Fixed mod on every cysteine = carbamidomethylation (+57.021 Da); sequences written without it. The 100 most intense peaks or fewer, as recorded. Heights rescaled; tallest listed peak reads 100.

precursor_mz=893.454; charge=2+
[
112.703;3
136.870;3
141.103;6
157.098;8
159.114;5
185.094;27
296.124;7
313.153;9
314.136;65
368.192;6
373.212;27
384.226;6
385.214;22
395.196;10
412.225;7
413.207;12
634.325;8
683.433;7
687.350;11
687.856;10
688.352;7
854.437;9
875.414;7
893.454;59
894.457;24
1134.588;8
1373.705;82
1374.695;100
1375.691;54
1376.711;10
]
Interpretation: SPQ(+0.98)VPAAQQMLNFPEK
Certainty: probable
Next best: none in contention
Elemental formula: C79H124N20O25S
Theoretical neutral mass: 1784.8767 Da
From protein: SWI/SNF complex subunit SMARCC1 (SMARCC1, Q92922)
Protein positions: 573-588
Taxon: Homo sapiens
Observed mass: 1784.893 Da
Fragment matches: 157.10 is a2, 185.09 is b2, 296.12 is b3-18, 314.14 is b3, 373.21 is y3, 385.21 is a4, 395.20 is b4-18, 413.21 is b4, 634.33 is y5, 687.35 is y12^2, 687.86 is y12^2 isotope, 688.35 is y12^2 2nd isotope, 893.45 is p^2, 1373.71 is y12

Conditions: Sample: Homo sapiens. Digestion enzyme: trypsin. The fragments were produced by HCD.